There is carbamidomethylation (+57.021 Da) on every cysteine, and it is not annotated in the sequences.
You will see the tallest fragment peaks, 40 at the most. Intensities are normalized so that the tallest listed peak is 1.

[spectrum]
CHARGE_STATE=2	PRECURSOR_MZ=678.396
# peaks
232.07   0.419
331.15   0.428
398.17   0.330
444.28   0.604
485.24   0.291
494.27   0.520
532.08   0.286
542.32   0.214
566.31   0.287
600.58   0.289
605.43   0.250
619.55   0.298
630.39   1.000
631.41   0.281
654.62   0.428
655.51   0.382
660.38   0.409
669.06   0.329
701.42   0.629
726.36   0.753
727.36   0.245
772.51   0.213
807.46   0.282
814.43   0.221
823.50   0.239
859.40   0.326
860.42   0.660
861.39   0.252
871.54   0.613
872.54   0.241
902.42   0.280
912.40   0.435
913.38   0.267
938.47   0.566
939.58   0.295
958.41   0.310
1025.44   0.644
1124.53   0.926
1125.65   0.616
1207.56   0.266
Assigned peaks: y2 = 232.07, y3 = 331.15, y4 = 444.28, b5 = 485.24, b6 = 542.32, y12++ = 600.58, y5 = 630.39, y5 isotope = 631.41, p-H2O++ = 669.06, y6 = 701.42, b8 = 726.36, b8 isotope = 727.36, y7 = 814.43, y8 = 871.54, y8 isotope = 872.54, b9 = 912.40, b9 isotope = 913.38, b10 = 1025.44, b11 = 1124.53, b11 isotope = 1125.65
Likeliest peptide: [Carbamyl]-IASGLGLAWIVGR (0.90)
Mods: carbamylation on the N-terminus; Formula: C62H102N18O16; Explained intensity: 58%; Cleavages seen: 8 of 12; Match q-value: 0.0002; Precursor neutral mass: 1354.777 Da; Residues whose order the peaks leave open: A2-L5, G12-R13

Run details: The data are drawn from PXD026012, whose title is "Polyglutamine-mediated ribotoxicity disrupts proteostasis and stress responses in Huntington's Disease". The study's record names Homo sapiens and Mus musculus. Polysome or detergent-resistant aggregate proteins precipitated with methanol-chloroform, reduced, alkylated and trypsin digested in urea. Peptides were separated by nanoLC on a C18 EASY-Spray column and analysed by data-dependent MS/MS on a Q Exactive Plus or Orbitrap Elite. Enzymatic digestion was performed using trypsin. Fragment m/z values are accurate only to about 0.5.